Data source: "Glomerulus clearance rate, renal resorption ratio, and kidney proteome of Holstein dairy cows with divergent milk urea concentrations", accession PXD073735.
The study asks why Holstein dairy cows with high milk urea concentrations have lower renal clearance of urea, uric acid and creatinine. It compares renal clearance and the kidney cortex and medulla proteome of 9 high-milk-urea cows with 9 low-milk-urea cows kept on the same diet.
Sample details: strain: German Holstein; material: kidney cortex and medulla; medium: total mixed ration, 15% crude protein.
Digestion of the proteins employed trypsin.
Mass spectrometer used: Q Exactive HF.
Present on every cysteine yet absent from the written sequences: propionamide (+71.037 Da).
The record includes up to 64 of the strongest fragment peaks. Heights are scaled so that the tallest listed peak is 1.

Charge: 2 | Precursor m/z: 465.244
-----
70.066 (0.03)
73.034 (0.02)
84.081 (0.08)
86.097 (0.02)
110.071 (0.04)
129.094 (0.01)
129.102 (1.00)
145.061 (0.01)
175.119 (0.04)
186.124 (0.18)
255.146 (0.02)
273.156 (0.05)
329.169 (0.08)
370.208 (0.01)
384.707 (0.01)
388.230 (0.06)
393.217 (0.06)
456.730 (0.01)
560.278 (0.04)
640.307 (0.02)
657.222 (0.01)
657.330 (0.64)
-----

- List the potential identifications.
  SGKPGDNVR (confidence 99%)

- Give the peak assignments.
  175.119  y1
388.230  y3
560.278  y5
657.330  y6
329.169  y6^2
393.217  y7^2
145.061  b2
273.156  b3
370.208  b4
640.307  y6-17
384.707  y7-17^2
255.146  b3-18
456.730  parent-17^2
186.124  int. GK
70.066  immonium P
84.081  immonium K-17

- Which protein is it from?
  Succinyl-CoA:3-ketoacid-coenzyme A transferase (OXCT1, A0A3Q1LIX4), residues 294 to 302.